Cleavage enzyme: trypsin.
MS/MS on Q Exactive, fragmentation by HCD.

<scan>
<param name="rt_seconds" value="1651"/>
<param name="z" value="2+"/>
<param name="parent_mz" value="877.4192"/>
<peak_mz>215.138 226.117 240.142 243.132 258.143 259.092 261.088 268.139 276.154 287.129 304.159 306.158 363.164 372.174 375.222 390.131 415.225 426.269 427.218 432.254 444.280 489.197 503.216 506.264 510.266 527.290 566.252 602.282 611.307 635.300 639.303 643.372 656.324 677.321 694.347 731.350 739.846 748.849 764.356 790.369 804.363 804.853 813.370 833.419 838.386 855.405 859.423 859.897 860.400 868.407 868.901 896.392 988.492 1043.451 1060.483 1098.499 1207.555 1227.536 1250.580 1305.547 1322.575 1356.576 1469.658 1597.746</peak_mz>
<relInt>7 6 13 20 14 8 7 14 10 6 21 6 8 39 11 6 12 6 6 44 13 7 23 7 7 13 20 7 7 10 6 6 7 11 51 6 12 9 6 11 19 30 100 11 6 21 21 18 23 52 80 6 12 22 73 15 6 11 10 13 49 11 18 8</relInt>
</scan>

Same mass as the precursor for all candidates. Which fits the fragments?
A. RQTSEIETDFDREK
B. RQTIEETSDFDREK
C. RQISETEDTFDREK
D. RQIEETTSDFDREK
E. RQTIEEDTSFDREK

D, that is, RQIEETTSDFDREK.

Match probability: 99%
Assigned peaks:
ion	m/z
IE-CO internal	215.14
IE internal	243.13
y2-H2O	258.14
EE internal	259.09
b2-NH3	268.14
y2	276.15
IEE internal	372.17
y3-NH3	415.23
y3	432.25
b4-NH3	510.27
b4	527.29
b5-NH3	639.30
b5	656.32
y5-NH3	677.32
y5	694.35
b12^2	739.85
y13-H2O^2	790.37
b13^2	804.36
precursor-H2O^2	868.41
precursor-NH3^2	868.90
y7	896.39
b9-NH3	1043.45
b9	1060.48
y9	1098.50
b10	1207.56
y10	1227.54
b11-NH3	1305.55
b11	1322.58
y11	1356.58
y12	1469.66
y13	1597.75